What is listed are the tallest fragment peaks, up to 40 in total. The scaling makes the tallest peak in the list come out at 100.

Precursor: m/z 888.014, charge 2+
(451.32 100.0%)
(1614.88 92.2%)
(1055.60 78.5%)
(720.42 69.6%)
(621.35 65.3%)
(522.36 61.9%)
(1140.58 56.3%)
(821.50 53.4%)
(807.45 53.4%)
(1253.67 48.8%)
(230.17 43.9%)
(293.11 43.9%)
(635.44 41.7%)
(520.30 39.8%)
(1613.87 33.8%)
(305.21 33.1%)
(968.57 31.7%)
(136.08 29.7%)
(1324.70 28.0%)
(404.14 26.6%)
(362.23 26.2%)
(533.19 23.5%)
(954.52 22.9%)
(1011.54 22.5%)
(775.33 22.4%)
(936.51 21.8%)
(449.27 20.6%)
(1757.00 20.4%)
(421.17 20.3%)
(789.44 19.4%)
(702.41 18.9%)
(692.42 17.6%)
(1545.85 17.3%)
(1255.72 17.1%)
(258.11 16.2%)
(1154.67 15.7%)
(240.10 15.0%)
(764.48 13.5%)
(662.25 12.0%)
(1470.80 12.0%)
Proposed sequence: (+304.21)-GSATVSFGELAK(+304.21) - very high, 99%
Formula: C67[13C]14H133N15[15N]4O24
Theoretical neutral mass: 1774.0122 Da
Share of listed intensity explained: 71%
Precursor neutral mass: 1774.013 Da
Residues whose order the peaks leave open: none
Peaks accounted for: 451.32 (y(1)+); 1055.60 (y(7)+); 720.42 (b(5)+); 621.35 (b(4)+); 522.36 (y(2)+); 1140.58 (b(9)+); 821.50 (y(5)+); 807.45 (b(6)+); 1253.67 (b(10)+); 635.44 (y(3)+); 520.30 (b(3)+); 305.21 (intact tag); 968.57 (y(6)+); 1324.70 (b(11)+); 362.23 (b(1)+); 954.52 (b(7)+); 1011.54 (b(8)+); 936.51 (b(7)-H2O+); 449.27 (b(2)+); 421.17 (int SFGE); 789.44 (b(6)-H2O+); 702.41 (b(5)-H2O+); 692.42 (a(5)+); 1255.72 (y(9)+); 1154.67 (y(8)+); 764.48 (y(4)+)

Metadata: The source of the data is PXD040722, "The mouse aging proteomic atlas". The sample was taken from Mus musculus. Sample conditions: strain: C57BL/6J; genotype: wild type; mixed in run: ages 6, 15, 24 and 30 months. Peptides were produced with trypsin as the protease. MS instrument: Orbitrap Fusion Lumos.